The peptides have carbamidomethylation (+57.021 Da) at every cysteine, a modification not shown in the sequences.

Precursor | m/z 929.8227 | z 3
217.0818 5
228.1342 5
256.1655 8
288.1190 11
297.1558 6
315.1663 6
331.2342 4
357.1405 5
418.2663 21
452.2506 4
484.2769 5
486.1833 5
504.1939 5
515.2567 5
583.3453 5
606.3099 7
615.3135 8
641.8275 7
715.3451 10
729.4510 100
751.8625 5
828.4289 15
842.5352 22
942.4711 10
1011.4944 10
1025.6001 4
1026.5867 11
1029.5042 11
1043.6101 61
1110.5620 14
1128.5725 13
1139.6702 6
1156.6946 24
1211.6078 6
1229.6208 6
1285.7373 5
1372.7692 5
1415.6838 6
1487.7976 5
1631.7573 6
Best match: VGVLDCALNSVTADSEINSLPTISALK, probability 99%
Elemental formula: C119H203N31O43S; Cleavages seen: 17 of 26; From protein: Nucleolar protein 10 (Nol10, G3HB02); Protein positions: 211-237; Species: Cricetulus griseus
What each peak is: 331.2342 y3 | 418.2663 y4 | 729.4510 y7 | 842.5352 y8 | 1043.6101 y10 | 1156.6946 y11 | 1285.7373 y12 | 1372.7692 y13 | 1487.7976 y14 | 256.1655 b3 | 484.2769 b5 | 715.3451 b7 | 828.4289 b8 | 942.4711 b9 | 1029.5042 b10 | 1128.5725 b11 | 1229.6208 b12 | 1415.6838 b14 | 1631.7573 b16 | 1025.6001 y10-H2O | 1026.5867 y10-NH3 | 1139.6702 y11-NH3 | 1011.4944 b10-H2O | 1110.5620 b11-H2O | 1211.6078 b12-H2O | 217.0818 int. SE | 228.1342 int. LN | 288.1190 int. TAD | 297.1558 int. LNS-H2O | 315.1663 int. LNS | 583.3453 int. PTISAL

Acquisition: The sample originates from Cricetulus griseus. Conditions of this sample: strain: CHO-K1GS (non-antibody producing); material: cell pellet; medium: CD FortiCHO with 4 mM L-glutamine; treatment: cycloheximide before harvest; dose: 100 µg/ml for 5 min; time: 96 h (exponential phase). Peptides were produced with trypsin as the protease. Run on Orbitrap Eclipse, fragmented with HCD.